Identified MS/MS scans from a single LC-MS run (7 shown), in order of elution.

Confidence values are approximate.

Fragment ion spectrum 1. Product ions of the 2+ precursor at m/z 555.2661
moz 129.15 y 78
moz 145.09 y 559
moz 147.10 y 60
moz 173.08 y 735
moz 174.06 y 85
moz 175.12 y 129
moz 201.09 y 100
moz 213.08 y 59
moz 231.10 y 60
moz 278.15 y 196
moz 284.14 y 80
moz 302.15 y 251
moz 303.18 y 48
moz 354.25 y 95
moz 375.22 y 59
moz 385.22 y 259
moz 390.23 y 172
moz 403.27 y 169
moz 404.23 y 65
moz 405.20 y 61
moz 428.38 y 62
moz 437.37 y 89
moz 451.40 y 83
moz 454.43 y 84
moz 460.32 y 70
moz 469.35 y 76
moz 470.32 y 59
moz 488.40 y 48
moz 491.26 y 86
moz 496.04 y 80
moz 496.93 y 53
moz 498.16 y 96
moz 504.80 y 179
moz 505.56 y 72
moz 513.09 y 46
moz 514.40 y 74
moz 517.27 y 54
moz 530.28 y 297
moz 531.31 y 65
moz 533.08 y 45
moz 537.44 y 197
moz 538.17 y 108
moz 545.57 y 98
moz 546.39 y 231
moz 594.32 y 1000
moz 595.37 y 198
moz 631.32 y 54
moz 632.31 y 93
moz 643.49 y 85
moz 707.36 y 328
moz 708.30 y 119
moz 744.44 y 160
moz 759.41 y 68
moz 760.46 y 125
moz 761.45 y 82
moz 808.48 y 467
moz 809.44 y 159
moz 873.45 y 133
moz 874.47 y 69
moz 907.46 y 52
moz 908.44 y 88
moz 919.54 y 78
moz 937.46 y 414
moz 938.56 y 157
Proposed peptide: TAETIGM(ox)SQR 99%
Chemical formula: C43H76N14O18S; Mass error: -0.6 ppm; Neutral mass: 1108.518 Da
Ion assignments:
| m/z | ion |
|---|---|
| 145.09 | a2 |
| 173.08 | b2 |
| 175.12 | y1 |
| 284.14 | b3-H2O |
| 302.15 | b3 |
| 303.18 | y2 |
| 354.25 | y6^2 |
| 375.22 | a4 |
| 385.22 | b4-H2O |
| 390.23 | y3 |
| 403.27 | b4 |
| 404.23 | b4 M+1 |
| 469.35 | y8^2 |
| 504.80 | y9^2 |
| 546.39 | parent-H2O^2 |
| 594.32 | y5 |
| 595.37 | y5 M+1 |
| 707.36 | y6 |
| 708.30 | y6 M+1 |
| 808.48 | y7 |
| 809.44 | y7 M+1 |
| 907.46 | a9 |
| 919.54 | y8-H2O |
| 937.46 | y8 |
| 938.56 | y8 M+1 |

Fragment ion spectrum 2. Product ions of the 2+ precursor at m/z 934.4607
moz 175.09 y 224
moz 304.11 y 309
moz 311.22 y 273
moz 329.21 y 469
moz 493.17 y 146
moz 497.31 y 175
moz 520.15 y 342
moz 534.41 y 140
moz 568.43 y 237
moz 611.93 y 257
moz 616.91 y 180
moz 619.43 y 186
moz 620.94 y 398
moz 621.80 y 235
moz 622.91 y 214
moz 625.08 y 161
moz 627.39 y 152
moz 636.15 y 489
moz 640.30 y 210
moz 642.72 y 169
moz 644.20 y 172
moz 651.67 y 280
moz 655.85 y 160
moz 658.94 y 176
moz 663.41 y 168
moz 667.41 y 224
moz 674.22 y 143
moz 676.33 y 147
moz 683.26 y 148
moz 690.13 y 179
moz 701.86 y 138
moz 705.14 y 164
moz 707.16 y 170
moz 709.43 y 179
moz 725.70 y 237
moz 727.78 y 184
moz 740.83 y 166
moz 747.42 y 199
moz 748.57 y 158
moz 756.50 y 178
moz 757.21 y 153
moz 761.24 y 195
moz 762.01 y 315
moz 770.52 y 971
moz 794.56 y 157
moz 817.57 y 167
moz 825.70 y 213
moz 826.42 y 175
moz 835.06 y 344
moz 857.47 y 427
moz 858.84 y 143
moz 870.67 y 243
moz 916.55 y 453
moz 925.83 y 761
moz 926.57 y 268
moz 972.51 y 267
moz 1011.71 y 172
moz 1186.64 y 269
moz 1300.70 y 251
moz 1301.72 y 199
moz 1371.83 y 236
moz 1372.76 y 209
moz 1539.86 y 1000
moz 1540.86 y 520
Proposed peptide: KAEPAANTIDTHVSEER 99%
Chemical formula: C77H126N24O30; Mass error: -0.2 ppm; Neutral mass: 1866.907 Da
Ion assignments:
| m/z | ion |
|---|---|
| 175.09 | y1 |
| 304.11 | y2 |
| 311.22 | b3-H2O |
| 329.21 | b3 |
| 497.31 | b5 |
| 520.15 | y4 |
| 568.43 | b6 |
| 619.43 | y5 |
| 756.50 | y6 |
| 770.52 | y14^2 |
| 835.06 | y15^2 |
| 857.47 | y7 |
| 870.67 | y16^2 |
| 925.83 | parent-H2O^2 |
| 972.51 | y8 |
| 1011.71 | b10 |
| 1186.64 | y10 |
| 1300.70 | y11 |
| 1301.72 | y11 M+1 |
| 1371.83 | y12 |
| 1372.76 | y12 M+1 |
| 1539.86 | y14 |
| 1540.86 | y14 M+1 |

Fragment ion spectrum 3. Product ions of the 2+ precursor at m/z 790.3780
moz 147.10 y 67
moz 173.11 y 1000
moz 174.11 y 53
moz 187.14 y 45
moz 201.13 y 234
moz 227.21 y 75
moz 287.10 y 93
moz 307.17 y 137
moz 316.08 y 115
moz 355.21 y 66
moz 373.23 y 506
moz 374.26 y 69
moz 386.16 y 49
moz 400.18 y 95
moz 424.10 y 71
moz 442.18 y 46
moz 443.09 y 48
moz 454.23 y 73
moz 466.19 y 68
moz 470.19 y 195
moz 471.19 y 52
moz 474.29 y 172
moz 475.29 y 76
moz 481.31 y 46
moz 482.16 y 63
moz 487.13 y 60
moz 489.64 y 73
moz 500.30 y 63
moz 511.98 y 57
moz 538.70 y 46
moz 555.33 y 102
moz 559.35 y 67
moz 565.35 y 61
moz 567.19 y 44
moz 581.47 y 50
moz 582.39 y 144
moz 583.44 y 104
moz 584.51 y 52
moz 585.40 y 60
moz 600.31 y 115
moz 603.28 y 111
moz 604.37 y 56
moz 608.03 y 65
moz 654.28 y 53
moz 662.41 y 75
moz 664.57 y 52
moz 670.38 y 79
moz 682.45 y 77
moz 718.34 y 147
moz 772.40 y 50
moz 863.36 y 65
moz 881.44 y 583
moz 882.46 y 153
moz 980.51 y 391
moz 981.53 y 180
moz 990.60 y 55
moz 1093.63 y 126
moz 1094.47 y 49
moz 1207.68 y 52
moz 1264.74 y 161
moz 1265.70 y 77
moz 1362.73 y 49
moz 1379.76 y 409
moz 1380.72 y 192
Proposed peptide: TVDGNLVYDETPEK 99%
Chemical formula: C68H106N16O27; Mass error: +0.1 ppm; Neutral mass: 1578.741 Da
Ion assignments:
| m/z | ion |
|---|---|
| 147.10 | y1 |
| 173.11 | a2 |
| 201.13 | b2 |
| 316.08 | b3 |
| 373.23 | y3 or b4 |
| 470.19 | b5-NH3 |
| 471.19 | b5-NH3 M+1 |
| 474.29 | y4 |
| 487.13 | b5 |
| 582.39 | b6-H2O |
| 585.40 | y5-H2O |
| 600.31 | b6 |
| 603.28 | y5 |
| 682.45 | b7-NH3 |
| 718.34 | y6 |
| 863.36 | y7-H2O |
| 881.44 | y7 |
| 882.46 | y7 M+1 |
| 980.51 | y8 |
| 981.53 | y8 M+1 |
| 1093.63 | y9 |
| 1094.47 | y9 M+1 |
| 1264.74 | y11 |
| 1265.70 | y11 M+1 |
| 1362.73 | y12-NH3 |
| 1379.76 | y12 |
| 1380.72 | y12 M+1 |

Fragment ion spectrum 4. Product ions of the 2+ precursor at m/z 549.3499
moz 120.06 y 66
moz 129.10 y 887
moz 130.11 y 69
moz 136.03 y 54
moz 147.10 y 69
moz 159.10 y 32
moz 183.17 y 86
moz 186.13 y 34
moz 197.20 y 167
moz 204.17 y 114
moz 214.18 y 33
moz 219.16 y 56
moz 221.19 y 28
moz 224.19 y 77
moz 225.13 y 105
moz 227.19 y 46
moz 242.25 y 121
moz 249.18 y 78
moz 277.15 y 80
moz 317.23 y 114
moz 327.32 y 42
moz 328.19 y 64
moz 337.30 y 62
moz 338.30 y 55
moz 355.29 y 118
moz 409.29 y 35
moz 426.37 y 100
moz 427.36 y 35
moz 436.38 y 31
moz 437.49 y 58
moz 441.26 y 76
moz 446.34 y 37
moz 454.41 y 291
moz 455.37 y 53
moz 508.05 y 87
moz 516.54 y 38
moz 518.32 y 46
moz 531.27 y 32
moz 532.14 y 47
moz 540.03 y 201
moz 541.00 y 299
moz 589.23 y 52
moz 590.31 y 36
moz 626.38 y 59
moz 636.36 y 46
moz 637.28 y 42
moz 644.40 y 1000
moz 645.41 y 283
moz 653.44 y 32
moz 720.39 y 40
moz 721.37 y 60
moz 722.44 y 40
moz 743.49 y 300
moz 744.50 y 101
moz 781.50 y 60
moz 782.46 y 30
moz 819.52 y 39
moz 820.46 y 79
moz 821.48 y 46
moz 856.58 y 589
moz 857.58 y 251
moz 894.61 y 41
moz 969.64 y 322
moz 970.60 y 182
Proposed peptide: KLLVPTELGK 99%
Chemical formula: C51H92N12O14; Mass error: -0.3 ppm; Neutral mass: 1096.685 Da
Ion assignments:
| m/z | ion |
|---|---|
| 129.10 | y1-H2O |
| 147.10 | y1 |
| 186.13 | y2-H2O |
| 204.17 | y2 |
| 214.18 | a2 |
| 224.19 | b2-H2O |
| 225.13 | b2-NH3 |
| 242.25 | b2 |
| 317.23 | y3 |
| 327.32 | a3 |
| 337.30 | b3-H2O |
| 355.29 | b3 |
| 426.37 | a4 |
| 436.38 | b4-H2O |
| 437.49 | b4-NH3 |
| 446.34 | y4 |
| 454.41 | b4 |
| 455.37 | b4 M+1 |
| 626.38 | y6-H2O |
| 644.40 | y6 |
| 645.41 | y6 M+1 |
| 743.49 | y7 |
| 744.50 | y7 M+1 |
| 781.50 | b7 |
| 782.46 | b7 M+1 |
| 856.58 | y8 |
| 857.58 | y8 M+1 |
| 894.61 | b8 |
| 969.64 | y9 |
| 970.60 | y9 M+1 |

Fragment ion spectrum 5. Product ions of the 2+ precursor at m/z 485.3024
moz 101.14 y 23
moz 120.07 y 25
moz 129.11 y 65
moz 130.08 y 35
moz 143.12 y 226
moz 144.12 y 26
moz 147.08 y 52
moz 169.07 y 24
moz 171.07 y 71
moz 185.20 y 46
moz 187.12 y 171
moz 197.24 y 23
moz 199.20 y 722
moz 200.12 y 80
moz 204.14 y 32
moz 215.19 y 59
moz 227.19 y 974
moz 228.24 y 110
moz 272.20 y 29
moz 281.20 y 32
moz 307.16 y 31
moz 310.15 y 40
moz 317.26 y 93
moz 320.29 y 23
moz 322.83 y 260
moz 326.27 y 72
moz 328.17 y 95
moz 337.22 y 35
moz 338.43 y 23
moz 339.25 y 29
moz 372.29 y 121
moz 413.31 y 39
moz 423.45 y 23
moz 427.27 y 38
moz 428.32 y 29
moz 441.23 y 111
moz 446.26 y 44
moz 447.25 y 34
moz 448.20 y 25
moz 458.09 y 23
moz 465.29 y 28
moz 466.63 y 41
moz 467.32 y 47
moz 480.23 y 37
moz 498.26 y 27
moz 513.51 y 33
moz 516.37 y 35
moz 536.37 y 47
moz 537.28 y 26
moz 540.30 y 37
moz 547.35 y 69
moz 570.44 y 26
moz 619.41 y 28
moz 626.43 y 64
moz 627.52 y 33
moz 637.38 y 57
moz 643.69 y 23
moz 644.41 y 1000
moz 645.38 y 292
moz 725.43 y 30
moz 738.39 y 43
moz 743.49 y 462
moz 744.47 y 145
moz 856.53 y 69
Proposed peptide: LLVPTELGK 99%
Chemical formula: C45H80N10O13; Mass error: -0.4 ppm; Neutral mass: 968.590 Da
Ion assignments:
| m/z | ion |
|---|---|
| 129.11 | y1-H2O |
| 147.08 | y1 |
| 187.12 | y2-NH3 |
| 199.20 | a2 |
| 204.14 | y2 |
| 227.19 | b2 |
| 317.26 | y3 |
| 322.83 | y6^2 |
| 326.27 | b3 |
| 372.29 | y7^2 |
| 423.45 | b4 |
| 446.26 | y4 |
| 547.35 | y5 |
| 626.43 | y6-H2O |
| 627.52 | y6-H2O M+1 |
| 644.41 | y6 |
| 645.38 | y6 M+1 |
| 725.43 | y7-H2O |
| 743.49 | y7 |
| 744.47 | y7 M+1 |
| 856.53 | y8 |

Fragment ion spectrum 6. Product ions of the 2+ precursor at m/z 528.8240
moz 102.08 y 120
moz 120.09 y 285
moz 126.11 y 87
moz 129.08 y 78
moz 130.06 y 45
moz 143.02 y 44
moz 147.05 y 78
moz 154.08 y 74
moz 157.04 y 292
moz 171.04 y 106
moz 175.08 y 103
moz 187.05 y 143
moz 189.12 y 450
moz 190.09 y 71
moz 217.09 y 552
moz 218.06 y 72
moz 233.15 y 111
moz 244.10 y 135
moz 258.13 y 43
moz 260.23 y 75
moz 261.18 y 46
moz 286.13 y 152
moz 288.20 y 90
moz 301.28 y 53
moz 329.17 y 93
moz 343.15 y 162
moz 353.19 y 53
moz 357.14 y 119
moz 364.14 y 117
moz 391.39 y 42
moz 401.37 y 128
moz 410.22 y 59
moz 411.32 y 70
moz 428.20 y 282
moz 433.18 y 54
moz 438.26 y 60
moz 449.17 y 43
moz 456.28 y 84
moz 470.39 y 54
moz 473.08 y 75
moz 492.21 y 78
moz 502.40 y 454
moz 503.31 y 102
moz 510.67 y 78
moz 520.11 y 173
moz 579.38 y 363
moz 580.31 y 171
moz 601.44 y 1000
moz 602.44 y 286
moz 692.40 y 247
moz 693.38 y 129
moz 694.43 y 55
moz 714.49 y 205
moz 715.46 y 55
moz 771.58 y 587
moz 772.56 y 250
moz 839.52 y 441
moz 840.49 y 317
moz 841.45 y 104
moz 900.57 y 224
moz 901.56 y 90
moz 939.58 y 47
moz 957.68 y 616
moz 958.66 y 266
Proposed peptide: VGEGIVTLIR 99%
Chemical formula: C47H85N13O14; Mass error: -0.4 ppm; Neutral mass: 1055.633 Da
Ion assignments:
| m/z | ion |
|---|---|
| 129.08 | a2 |
| 157.04 | b2 |
| 175.08 | y1 |
| 258.13 | a3 |
| 286.13 | b3 |
| 288.20 | y2 |
| 301.28 | y5^2 |
| 343.15 | b4 |
| 401.37 | y3 |
| 438.26 | b5-H2O |
| 456.28 | b5 |
| 502.40 | y4 |
| 503.31 | y4 M+1 |
| 520.11 | parent-H2O^2 |
| 601.44 | y5 |
| 602.44 | y5 M+1 |
| 714.49 | y6 |
| 715.46 | y6 M+1 |
| 771.58 | y7 |
| 772.56 | y7 M+1 |
| 900.57 | y8 |
| 901.56 | y8 M+1 |
| 939.58 | y9-H2O |
| 957.68 | y9 |
| 958.66 | y9 M+1 |

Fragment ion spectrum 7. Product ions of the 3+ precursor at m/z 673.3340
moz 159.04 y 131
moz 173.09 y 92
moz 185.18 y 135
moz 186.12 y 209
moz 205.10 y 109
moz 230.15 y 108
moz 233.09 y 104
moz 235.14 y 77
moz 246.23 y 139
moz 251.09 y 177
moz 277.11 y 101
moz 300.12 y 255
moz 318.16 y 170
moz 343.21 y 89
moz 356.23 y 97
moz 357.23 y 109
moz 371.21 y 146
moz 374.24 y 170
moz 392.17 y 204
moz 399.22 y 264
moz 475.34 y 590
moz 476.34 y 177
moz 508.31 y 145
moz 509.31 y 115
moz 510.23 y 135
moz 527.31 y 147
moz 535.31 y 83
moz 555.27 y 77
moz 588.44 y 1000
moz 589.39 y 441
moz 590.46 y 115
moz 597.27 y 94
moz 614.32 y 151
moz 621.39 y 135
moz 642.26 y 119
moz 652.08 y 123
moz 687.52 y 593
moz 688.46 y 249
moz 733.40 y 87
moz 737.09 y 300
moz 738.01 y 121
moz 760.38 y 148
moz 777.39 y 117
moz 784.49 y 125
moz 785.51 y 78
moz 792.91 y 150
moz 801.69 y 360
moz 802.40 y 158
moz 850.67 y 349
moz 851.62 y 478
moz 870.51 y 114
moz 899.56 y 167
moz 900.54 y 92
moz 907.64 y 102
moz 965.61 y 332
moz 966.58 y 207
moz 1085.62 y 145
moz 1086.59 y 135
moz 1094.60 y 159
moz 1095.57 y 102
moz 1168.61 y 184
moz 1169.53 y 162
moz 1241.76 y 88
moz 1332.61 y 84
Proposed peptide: ANNVQSYFEDYVLTQVK 99%
Chemical formula: C91H136N22O30; Mass error: +0.4 ppm; Neutral mass: 2016.980 Da
Ion assignments:
| m/z | ion |
|---|---|
| 186.12 | b2 |
| 246.23 | y2 |
| 300.12 | b3 |
| 356.23 | y3-H2O |
| 357.23 | y3-NH3 |
| 371.21 | a4 |
| 374.24 | y3 |
| 399.22 | b4 |
| 475.34 | y4 |
| 476.34 | y4 M+1 |
| 510.23 | b5-NH3 |
| 527.31 | b5 |
| 588.44 | y5 |
| 589.39 | y5 M+1 |
| 597.27 | b6-NH3 |
| 614.32 | b6 |
| 621.39 | y10^2 |
| 687.52 | y6 |
| 688.46 | y6 M+1 |
| 760.38 | b7-NH3 |
| 777.39 | b7 |
| 801.69 | y13-H2O^2 |
| 850.67 | y7 |
| 965.61 | y8 |
| 966.58 | y8 M+1 |
| 1094.60 | y9 |
| 1095.57 | y9 M+1 |
| 1168.61 | b10 |
| 1169.53 | b10 M+1 |
| 1241.76 | y10 |

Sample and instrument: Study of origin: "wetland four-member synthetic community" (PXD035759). Conditions of this sample: organism: Ruminiclostridium cellulolyticum + Desulfovibrio vulgaris + Methanospirillum hungatei + Methanosaeta concilii; strain: H10 + Hildenborough + JF-1 + GP6; material: cells (quad-culture cell pellet); medium: modified VM medium with 10 g/L cellulose. The digest was prepared with trypsin. Fragmentation: HCD; instrument: LTQ Orbitrap Elite. Fragment m/z values are accurate only to about 0.5.